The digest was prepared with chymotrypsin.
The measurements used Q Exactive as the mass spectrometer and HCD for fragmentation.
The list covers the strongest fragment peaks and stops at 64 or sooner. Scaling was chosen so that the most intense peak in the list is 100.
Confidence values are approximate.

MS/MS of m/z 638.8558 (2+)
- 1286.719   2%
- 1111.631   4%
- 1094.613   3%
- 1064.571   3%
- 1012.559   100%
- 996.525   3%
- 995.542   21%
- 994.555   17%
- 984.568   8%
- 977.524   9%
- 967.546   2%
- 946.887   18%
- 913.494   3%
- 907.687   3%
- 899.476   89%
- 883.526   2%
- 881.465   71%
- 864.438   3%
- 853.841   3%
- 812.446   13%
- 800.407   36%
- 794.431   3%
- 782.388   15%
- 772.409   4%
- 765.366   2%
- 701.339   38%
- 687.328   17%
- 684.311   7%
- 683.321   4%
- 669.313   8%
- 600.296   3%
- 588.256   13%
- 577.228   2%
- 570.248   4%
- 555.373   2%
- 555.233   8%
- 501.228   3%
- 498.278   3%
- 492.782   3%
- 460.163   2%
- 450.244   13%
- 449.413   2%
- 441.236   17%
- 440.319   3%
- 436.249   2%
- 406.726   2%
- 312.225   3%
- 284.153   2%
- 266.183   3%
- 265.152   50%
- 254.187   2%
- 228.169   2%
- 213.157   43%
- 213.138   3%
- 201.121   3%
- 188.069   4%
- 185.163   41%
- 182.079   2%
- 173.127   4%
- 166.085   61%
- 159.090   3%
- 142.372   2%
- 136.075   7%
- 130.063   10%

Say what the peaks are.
[(166.085, "y1"), (265.152, "y2"), (213.157, "b2"), (312.225, "b3"), (440.319, "b4"), (812.446, "b7"), (406.726, "b7²⁺"), (899.476, "b8"), (450.244, "b8²⁺"), (1012.559, "b9"), (1111.631, "b10"), (794.431, "b7-H2O"), (881.465, "b8-H2O"), (441.236, "b8-H2O²⁺"), (994.555, "b9-H2O"), (185.163, "a2"), (984.568, "a9"), (173.127, "SL-CO internal"), (201.121, "SL internal"), (228.169, "VK internal"), (460.163, "NEES internal"), (501.228, "KNEE internal")]

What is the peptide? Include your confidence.
VLVKNEESLVF
ID confidence: 0.99

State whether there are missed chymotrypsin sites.
The enzyme failed to cut after L2 and L9, giving a count of 2.

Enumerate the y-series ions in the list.
y1 and y2.